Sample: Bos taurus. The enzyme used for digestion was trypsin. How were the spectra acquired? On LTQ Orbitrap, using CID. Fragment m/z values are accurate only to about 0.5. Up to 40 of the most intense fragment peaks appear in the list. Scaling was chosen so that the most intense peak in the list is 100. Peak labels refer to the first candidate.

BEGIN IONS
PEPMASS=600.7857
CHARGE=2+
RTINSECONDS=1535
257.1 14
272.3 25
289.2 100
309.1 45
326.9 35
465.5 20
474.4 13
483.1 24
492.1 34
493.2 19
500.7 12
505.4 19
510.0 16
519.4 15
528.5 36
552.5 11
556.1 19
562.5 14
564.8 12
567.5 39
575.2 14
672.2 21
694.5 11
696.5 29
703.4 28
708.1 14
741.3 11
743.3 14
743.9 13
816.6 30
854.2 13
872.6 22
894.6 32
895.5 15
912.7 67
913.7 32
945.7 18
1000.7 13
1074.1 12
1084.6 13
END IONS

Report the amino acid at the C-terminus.
Arginine (R).

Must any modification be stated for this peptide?
Negative.

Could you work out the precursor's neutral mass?
(m/z − 1.00728) × 2 = 1199.557 Da.

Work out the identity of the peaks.
y2 289.2, y4 505.4, y7 872.6, y8 1000.7, b6 696.5, b8 912.7, y2-NH3 272.3, y8-H2O²⁺ 492.1, b8-H2O 894.6, b8 isotope 913.7

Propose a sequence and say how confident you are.
SLQEHTTDNR (99%)

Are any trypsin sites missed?
No missed cleavages.

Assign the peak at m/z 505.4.
The ion at m/z 505.4 is y4, corresponding to the last 4 residues (TDNR), charge 1+.

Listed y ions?
y2, y4, y7 and y8.

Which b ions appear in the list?
b6 and b8.